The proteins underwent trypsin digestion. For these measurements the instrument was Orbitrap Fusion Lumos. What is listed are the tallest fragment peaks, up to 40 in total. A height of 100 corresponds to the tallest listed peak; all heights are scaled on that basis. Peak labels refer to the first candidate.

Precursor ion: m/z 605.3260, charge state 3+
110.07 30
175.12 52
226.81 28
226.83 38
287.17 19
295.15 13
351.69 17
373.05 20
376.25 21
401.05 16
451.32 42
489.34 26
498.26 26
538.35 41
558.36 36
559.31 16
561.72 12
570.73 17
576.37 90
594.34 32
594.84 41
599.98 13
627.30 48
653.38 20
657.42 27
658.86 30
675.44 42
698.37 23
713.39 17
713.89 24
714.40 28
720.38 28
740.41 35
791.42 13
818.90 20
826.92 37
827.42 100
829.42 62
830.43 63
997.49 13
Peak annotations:
  175.12 y1 +R
  498.26 y3 +WH
  627.30 y4 +E
  997.49 y8
  594.34 b8++
  658.86 b9++ +E
  295.15 y2-NH3
  559.31 b2-NH3
  110.07 immonium H
  594.84 b8++ isotope
Suggested sequence: [TMTpro]-DRIQAALDEWHR
Conf.: 90%
Formula: C73[13C]7H125N23[15N]2O23
Monoisotopic mass: 1812.9556 Da
Error: +0.3 ppm
Backbone bonds with an ion: 4 of 11
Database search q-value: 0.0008
Stretches of unproven order: D1-Q4, A5-D8, W10-H11